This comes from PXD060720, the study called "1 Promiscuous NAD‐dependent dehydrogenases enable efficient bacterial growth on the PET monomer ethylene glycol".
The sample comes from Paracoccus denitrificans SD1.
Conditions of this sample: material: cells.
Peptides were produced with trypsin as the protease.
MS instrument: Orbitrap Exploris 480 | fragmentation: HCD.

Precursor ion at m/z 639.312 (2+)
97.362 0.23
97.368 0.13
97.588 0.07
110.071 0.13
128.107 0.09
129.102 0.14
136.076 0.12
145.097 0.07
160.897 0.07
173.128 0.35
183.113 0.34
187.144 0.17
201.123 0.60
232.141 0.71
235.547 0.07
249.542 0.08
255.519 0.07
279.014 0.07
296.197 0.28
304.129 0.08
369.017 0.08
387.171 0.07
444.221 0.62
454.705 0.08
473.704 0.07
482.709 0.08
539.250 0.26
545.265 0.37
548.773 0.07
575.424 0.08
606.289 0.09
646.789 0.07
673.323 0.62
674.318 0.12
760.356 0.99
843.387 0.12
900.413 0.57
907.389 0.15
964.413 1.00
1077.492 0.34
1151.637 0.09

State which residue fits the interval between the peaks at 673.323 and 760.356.
A difference of 87.033 is observed; it matches serine (S), residue mass 87.032.

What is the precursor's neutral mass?
1276.609 Da. Working: subtract the proton mass 1.00728 from the m/z, then multiply by 2.

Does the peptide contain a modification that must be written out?
Yes; oxidation on M5.

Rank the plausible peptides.
VTIGM(ox)SGATPDGR 99%

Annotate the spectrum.
a2+ (173.13); b2-H2O+ (183.11); b2+ (201.12); y2+ (232.14); b3-H2O+ (296.20); y4+ (444.22); y10-H2O++ (473.70); y10++ (482.71); y11++ (539.25); y5+ (545.27); y7+ (673.32); y8+ (760.36); y9-CH4SO+ (843.39); y10-CH4SO+ (900.41); y9+ (907.39); y10+ (964.41); y11+ (1077.49)

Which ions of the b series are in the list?
b2.